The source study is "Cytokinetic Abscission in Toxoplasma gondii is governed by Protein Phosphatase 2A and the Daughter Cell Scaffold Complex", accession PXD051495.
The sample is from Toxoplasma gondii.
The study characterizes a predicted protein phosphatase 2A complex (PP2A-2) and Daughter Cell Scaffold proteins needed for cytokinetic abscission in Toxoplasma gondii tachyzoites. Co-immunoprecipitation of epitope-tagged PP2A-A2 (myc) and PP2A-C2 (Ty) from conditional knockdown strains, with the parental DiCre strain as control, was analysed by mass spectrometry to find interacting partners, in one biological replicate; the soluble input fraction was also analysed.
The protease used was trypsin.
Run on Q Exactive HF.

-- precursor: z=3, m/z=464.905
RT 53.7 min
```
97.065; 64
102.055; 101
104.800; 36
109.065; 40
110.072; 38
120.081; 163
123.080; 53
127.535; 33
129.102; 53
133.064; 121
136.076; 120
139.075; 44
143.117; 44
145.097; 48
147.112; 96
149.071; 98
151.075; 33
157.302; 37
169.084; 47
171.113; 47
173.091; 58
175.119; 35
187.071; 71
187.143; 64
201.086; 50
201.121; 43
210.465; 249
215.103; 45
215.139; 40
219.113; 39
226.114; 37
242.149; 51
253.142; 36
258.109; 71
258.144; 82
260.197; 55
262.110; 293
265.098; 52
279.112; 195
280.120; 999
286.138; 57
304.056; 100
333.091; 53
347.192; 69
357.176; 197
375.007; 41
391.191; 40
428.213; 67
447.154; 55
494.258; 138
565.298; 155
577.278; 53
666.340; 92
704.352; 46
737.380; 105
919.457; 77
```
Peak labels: 102.055 (imm E), 120.081 (imm F), 129.102 (y1-H2O), 147.112 (y1), 215.103 (b2), 242.149 (internal AAV), 258.109 (internal DAA), 258.144 (a3), 286.138 (b3), 347.192 (y3), 357.176 (b4), 494.258 (y4), 565.298 (y5), 666.340 (y6), 737.380 (y7), 919.457 (y9-H2O)
Likeliest peptide: VDAAVAEATAFAEK 99%
Mods: none
Theoretical neutral mass: 1391.6933 Da
Explained intensity: 30%
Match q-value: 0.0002
From protein: Alanine--tRNA ligase (TGME49_219540, S8EMZ1)
Species: Toxoplasma gondii